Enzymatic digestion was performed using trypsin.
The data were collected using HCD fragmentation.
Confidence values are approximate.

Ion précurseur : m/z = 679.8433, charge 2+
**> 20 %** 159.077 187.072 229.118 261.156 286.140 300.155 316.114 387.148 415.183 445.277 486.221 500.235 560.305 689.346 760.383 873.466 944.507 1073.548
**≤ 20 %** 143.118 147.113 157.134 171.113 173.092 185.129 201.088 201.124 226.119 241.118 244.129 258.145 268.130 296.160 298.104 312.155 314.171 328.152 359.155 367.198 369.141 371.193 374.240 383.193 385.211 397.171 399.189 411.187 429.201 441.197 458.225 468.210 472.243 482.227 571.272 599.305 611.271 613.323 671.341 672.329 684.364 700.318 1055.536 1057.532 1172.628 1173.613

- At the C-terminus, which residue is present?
  Lysine, K.

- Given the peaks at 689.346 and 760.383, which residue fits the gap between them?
  Gap: 71.037 | Match: alanine (A) | Residue mass: 71.037

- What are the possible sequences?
  1. DAVEALAEDALNK (very strong, 99%)

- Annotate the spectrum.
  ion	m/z
y1	147.113
y2	261.156
y3	374.240
y4	445.277
y5	560.305
y6	689.346
y7	760.383
y8	873.466
y9	944.507
y10	1073.548
b2	187.072
b3	286.140
b4	415.183
b5	486.221
b6	599.305
y2-NH3	244.129
y10-H2O	1055.536
y12-H2O^2	613.323
b3-H2O	268.130
b4-H2O	397.171
b5-H2O	468.210
a2	159.077
a3	258.145
a5	458.225
internal AV-CO	143.118
internal AL-CO	157.134
internal AV	171.113
internal EA-CO	173.092
internal AL	185.129
internal EA	201.088
internal VE-CO	201.124
internal VE	229.118
internal EAL-H2O	296.160
internal AED-H2O	298.104
internal AVE	300.155
internal EAL	314.171
internal AED	316.114
internal AVEA	371.193
internal EALA	385.211
internal AEDA	387.148
internal LAED	429.201